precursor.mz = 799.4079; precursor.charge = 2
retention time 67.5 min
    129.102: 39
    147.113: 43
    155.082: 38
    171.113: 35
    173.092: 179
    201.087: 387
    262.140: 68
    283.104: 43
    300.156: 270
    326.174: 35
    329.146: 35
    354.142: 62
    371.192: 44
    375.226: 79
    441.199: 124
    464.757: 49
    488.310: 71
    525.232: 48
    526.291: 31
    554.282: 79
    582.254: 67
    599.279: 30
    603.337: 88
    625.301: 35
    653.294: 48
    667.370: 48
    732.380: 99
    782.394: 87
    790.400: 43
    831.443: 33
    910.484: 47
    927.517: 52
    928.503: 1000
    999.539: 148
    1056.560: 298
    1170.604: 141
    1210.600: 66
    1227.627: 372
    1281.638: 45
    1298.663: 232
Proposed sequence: AEVAGNGAPVEDILN(+0.98)K [99%]
Chemical formula: C68H112N18O26
Cleavages seen: 14 of 15
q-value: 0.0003
Organism: Pisum sativum
Precursor neutral mass: 1596.801 Da
Stretches of unproven order: A1-E2
Identified fragments:
129.102 → y1-18
147.113 → y1
171.113 → internal-VA
173.092 → a2
201.087 → b2
262.140 → y2
300.156 → b3
326.174 → internal-PVE
371.192 → b4
375.226 → y3
441.199 → internal-PVED
464.757 → y8(2+)
488.310 → y4
525.232 → b6-17
554.282 → internal-PVEDI
582.254 → b7-17
599.279 → b7
603.337 → y5
653.294 → b8-17
667.370 → internal-PVEDIL
732.380 → y6
790.400 → p-18(2+)
831.443 → y7
910.484 → y8-18
928.503 → y8
999.539 → y9
1056.560 → y10
1170.604 → y11
1210.600 → y12-17
1227.627 → y12
1281.638 → y13-17
1298.663 → y13

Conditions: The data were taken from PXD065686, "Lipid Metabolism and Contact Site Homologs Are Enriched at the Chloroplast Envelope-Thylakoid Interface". Species: Lathyrus oleraceus. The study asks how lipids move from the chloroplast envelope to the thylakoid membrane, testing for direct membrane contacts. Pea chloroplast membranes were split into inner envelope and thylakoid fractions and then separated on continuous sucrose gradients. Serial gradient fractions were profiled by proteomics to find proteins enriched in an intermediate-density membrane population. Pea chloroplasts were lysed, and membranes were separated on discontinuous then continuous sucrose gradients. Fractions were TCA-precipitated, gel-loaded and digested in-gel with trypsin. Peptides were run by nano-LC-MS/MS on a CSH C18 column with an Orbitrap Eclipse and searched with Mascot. Conditions of this sample: material: chloroplast membrane fraction; extract: sucrose gradient membrane fraction, in-gel tryptic digest. Enzyme: trypsin. For these measurements the instrument was Orbitrap Eclipse.